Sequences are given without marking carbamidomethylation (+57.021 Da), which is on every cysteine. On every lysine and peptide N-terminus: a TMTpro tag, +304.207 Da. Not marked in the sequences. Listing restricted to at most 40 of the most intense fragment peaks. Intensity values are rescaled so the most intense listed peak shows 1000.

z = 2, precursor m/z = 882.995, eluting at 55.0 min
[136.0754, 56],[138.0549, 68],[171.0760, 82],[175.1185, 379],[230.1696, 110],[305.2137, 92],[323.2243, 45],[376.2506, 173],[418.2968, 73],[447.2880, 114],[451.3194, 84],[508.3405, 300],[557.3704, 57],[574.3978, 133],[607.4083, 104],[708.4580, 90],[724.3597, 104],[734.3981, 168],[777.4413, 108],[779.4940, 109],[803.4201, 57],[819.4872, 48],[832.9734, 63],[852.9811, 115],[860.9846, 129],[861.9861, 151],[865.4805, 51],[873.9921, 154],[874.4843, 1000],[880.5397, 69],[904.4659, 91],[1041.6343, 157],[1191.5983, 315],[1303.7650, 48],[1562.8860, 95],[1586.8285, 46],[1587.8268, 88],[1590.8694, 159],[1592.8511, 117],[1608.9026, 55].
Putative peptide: LRPVAAEVYGTER (probable, 90%)
Monoisotopic mass: 1763.9855 Da; Backbone bonds with an ion: 5 of 12; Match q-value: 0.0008; Source protein: Lactotransferrin (LTF, P02788); Location: 93-105; Protein's organism: Homo sapiens; Observed mass: 1763.975 Da
Interpreted peaks:
[136.0754, 56] Imm-Y,[138.0549, 68] ?,[171.0760, 82] ?,[175.1185, 379] y1+,[230.1696, 110] ?,[305.2137, 92] cleaved tag,[323.2243, 45] ?,[376.2506, 173] ?,[418.2968, 73] b1+,[447.2880, 114] ?,[451.3194, 84] ?,[508.3405, 300] ?,[557.3704, 57] b2-NH3+,[574.3978, 133] b2+,[607.4083, 104] ?,[708.4580, 90] ?,[724.3597, 104] y6+,[734.3981, 168] ?,[777.4413, 108] ?,[779.4940, 109] ?,[803.4201, 57] ?,[819.4872, 48] ?,[832.9734, 63] ?,[852.9811, 115] ?,[860.9846, 129] ?,[861.9861, 151] ?,[865.4805, 51] ?,[873.9921, 154] parent-H2O++,[874.4843, 1000] parent-NH3++,[880.5397, 69] ?,[904.4659, 91] ?,[1041.6343, 157] b7+,[1191.5983, 315] y11+,[1303.7650, 48] b9+,[1562.8860, 95] a12+,[1586.8285, 46] ?,[1587.8268, 88] ?,[1590.8694, 159] b12+,[1592.8511, 117] ?,[1608.9026, 55] ?.

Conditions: Species of origin: Homo sapiens. Proteins were digested with trypsin. Spectra were acquired by HCD fragmentation; the instrument was Orbitrap Exploris 480.